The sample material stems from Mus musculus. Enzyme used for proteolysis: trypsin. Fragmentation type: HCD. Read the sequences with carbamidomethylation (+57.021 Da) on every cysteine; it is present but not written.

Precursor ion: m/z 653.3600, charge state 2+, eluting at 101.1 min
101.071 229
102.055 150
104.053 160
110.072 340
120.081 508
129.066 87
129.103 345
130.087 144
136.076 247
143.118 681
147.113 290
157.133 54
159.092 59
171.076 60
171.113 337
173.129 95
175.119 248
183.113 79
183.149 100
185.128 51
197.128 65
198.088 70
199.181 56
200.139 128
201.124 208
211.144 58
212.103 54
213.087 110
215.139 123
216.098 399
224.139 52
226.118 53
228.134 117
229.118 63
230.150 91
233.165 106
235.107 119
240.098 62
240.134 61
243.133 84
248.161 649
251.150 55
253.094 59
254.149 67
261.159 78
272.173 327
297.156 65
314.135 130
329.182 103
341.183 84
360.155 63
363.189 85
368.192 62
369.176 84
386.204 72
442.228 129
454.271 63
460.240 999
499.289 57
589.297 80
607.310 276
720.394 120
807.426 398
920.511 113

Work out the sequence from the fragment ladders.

Precursor record: m/z 653.3600 | charge 2+ | neutral mass 1304.705 Da.

The y series is read from the C-terminus and starts from water plus a proton (19.018):
y1 147.113: +128.095 = K
y2 248.161: +101.048 = T
y3 363.189: +115.028 = D
y4 460.240: +97.051 = P
y5 607.310: +147.070 = F
y6 720.394: +113.084 = L/I
y7 807.426: +87.032 = S
y8 920.511: +113.085 = L/I
Remaining mass between the last y ion and MH+: 385.20 = residues not identified by this step

b series, N-terminal end first, starting from the mass of a proton (1.007):
b2 171.113: +170.106 = a gap that fits A + V, or G + L/I (order open)
b4 386.204: +215.091 = a gap that fits N + T, or Q + S (order open)
b5 499.289: +113.085 = L/I

Reading, N- to C-terminus: (170.106 Da)(215.091 Da)LSLFPDTK (unresolved stretches are given as masses). Read L as L or I.

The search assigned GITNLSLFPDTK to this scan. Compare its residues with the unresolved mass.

GI weighs 170.106, for the gap of 170.106.
TN weighs 215.091, for the gap of 215.091.
Its calculated mass is 1304.698 Da, and the precursor gives 1304.705.

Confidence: confident
Peaks accounted for:
  147.113 y1
  248.161 y2
  363.189 y3
  460.240 y4
  607.310 y5
  720.394 y6
  807.426 y7
  920.511 y8
  171.113 b2
  386.204 b4
  499.289 b5
  129.103 y1-H2O
  130.087 y1-NH3
  230.150 y2-H2O
  442.228 y4-H2O
  589.297 y5-H2O
  254.149 b3-H2O
  368.192 b4-H2O
  369.176 b4-NH3
  143.118 a2
  173.129 internal LS-CO
  183.113 internal LS-H2O
  197.128 internal IT-H2O
  198.088 internal TN-H2O
  200.139 internal NL-CO
  201.124 internal LS
  213.087 internal PD
  215.139 internal IT
  216.098 internal TN
  228.134 internal NL
  233.165 internal LF-CO
  261.159 internal LF
  314.135 internal PDT
  329.182 internal ITN
  360.155 internal FPD
  120.081 imm(F)